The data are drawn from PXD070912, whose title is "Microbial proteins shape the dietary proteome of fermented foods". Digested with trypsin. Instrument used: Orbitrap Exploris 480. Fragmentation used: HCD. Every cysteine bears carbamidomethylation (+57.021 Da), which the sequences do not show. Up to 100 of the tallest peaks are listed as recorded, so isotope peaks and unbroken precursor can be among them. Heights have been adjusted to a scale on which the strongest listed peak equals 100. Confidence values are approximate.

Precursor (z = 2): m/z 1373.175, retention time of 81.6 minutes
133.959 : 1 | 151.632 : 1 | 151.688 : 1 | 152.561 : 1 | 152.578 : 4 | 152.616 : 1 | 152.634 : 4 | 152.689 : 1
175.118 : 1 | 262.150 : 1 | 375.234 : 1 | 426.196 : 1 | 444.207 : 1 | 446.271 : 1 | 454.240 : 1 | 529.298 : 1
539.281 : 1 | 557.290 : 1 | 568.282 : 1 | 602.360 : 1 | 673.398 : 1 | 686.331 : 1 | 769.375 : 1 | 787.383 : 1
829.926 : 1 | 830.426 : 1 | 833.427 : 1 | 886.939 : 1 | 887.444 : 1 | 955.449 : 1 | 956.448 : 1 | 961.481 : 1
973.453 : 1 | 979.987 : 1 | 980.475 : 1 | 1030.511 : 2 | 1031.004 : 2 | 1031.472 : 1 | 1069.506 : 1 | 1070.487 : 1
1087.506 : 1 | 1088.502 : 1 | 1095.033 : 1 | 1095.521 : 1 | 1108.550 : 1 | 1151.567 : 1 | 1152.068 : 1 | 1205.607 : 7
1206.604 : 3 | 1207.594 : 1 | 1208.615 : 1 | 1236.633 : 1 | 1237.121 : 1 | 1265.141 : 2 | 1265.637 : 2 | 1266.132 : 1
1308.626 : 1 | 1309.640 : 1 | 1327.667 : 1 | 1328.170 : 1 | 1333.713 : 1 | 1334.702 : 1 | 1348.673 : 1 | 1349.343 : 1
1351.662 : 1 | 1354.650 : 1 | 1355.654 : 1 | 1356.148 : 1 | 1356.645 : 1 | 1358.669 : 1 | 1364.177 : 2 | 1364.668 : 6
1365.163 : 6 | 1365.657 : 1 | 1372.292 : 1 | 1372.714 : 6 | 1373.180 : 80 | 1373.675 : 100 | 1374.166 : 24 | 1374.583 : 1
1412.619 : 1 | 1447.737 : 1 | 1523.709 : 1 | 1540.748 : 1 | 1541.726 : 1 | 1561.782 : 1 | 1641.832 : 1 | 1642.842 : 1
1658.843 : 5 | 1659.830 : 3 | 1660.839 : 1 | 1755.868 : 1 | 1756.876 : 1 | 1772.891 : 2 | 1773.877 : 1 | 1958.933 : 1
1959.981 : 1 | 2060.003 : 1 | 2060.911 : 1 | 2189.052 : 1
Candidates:
1. SEGGLIETWNPNNKPFQCAGVALSR, probability 99%
Formula: C119H185N35O38S; Intensity explained: 89%; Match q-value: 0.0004; Measured neutral mass: 2744.335 Da; Cleavage: one end was not made by the enzyme; Stretches of unproven order: S1-E2, G4-L5, G20-V21
Assigned peaks:
175.12,y1
262.15,y2
375.23,y3
426.20,b5-H2O
444.21,b5
446.27,y4
454.24,int PNNK
529.30,a6
539.28,b6-H2O
557.29,b6
602.36,y6
673.40,y7
686.33,b7
769.38,b8-H2O
787.38,b8
829.93,y15²⁺
830.43,y15²⁺ 13C
833.43,y8
886.94,y16²⁺
887.44,y16²⁺ 13C
955.45,b9-H2O
956.45,b9-H2O 13C
961.48,y9
973.45,b9
979.99,y17²⁺
1030.51,y18²⁺
1031.00,y18²⁺ 13C
1069.51,b10-H2O
1070.49,b10-NH3
1087.51,b10
1088.50,b10 13C
1095.03,y19²⁺
1108.55,y10
1151.57,y20²⁺
1152.07,y20²⁺ 13C
1205.61,y11
1206.60,y11 13C
1236.63,y22²⁺
1265.14,y23²⁺
1265.64,y23²⁺ 13C
1266.13,y23²⁺ 13C2
1333.71,y12
1364.18,prec-H2O²⁺
1364.67,prec-NH3²⁺
1365.16,prec-NH3²⁺ 13C
1365.66,prec-NH3²⁺ 13C2
1373.18,prec²⁺
1373.68,prec²⁺ 13C
1374.17,prec²⁺ 13C2
1412.62,b13
1447.74,y13
1523.71,b14-NH3
1540.75,b14
1561.78,y14
1641.83,y15-NH3
1642.84,y15-NH3 13C
1658.84,y15
1755.87,y16-NH3
1756.88,y16-NH3 13C
1772.89,y16
1958.93,y17
2060.00,y18
2189.05,y19